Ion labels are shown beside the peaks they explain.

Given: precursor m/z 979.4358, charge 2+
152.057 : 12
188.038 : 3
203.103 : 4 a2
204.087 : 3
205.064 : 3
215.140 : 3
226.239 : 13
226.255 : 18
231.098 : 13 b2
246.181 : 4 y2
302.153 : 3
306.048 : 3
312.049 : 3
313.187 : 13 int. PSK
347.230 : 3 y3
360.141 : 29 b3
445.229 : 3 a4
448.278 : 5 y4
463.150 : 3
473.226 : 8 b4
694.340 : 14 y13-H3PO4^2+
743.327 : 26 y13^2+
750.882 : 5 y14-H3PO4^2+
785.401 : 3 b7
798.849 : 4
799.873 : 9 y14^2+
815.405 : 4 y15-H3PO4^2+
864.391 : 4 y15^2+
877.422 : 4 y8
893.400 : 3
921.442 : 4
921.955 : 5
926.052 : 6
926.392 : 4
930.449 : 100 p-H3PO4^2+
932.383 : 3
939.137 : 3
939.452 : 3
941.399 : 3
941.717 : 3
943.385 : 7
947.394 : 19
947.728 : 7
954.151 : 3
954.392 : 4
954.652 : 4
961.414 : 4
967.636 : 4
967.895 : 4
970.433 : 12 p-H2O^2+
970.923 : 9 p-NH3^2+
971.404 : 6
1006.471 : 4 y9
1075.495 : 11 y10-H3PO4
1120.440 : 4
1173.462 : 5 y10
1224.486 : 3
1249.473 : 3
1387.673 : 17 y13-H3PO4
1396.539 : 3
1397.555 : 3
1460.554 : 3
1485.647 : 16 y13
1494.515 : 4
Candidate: TEELPSKS(+79.97)EGNEETTVK [firm]
Calculated monoisotopic mass: 1956.8565 Da | Mass error: +0.3 ppm | Bonds covered: 9 of 16 | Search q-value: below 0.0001 | Order taken from the database: T1-E2, P5-K7, G10-E13, V16-K17

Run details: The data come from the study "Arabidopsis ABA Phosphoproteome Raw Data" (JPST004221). Sample: Arabidopsis thaliana. Recorded for this sample: strain: Col-0; genotype: wild type; material: shoot; treatment: abscisic acid (ABA); dose: 50 µM; time: 90 min; extract: phosphopeptide enrichment (HAMMOC). Digested with trypsin. Data were collected with HCD fragmentation on Q Exactive.